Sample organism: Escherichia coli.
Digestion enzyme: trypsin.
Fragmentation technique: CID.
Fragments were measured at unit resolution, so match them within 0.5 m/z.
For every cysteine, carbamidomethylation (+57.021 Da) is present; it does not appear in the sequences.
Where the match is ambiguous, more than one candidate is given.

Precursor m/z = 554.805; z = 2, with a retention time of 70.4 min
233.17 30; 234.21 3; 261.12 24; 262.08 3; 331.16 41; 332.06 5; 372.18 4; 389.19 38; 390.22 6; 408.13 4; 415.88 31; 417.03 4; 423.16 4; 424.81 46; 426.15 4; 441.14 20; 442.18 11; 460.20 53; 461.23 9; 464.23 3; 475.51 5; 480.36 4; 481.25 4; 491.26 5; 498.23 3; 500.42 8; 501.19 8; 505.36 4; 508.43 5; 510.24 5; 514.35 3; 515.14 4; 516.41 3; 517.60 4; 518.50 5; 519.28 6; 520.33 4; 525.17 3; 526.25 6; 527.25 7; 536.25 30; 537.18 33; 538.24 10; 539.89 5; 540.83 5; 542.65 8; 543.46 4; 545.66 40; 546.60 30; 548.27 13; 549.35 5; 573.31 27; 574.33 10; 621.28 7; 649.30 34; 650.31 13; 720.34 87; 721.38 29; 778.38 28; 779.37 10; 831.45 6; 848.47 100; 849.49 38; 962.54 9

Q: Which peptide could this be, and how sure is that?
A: {"FLQFIEPSK": "99%"}

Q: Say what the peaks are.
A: a2 233.17, b2 261.12, y3 331.16, b3-NH3 372.18, b3 389.19, b3 isotope 390.22, y7^2 424.81, y4 460.20, y4 isotope 461.23, y8^2 481.25, b4-NH3 519.28, b4 536.25, prec-H2O^2 545.66, y5 573.31, y5 isotope 574.33, b5 649.30, b5 isotope 650.31, y6 720.34, y6 isotope 721.38, b6 778.38, b6 isotope 779.37, y7-NH3 831.45, y7 848.47, y7 isotope 849.49, b8 962.54

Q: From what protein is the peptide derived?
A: Uridine kinase (udk, P0A8F6), residues 176 to 184.

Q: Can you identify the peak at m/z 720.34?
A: The annotation at m/z 720.34 is y6, which stands for the last 6 residues (FIEPSK), charge 1+.

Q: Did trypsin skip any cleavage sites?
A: Missed sites: 0.

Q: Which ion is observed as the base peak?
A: The peak at m/z 848.47 is assigned to y7, which represents the last 7 residues (QFIEPSK), charge 1+.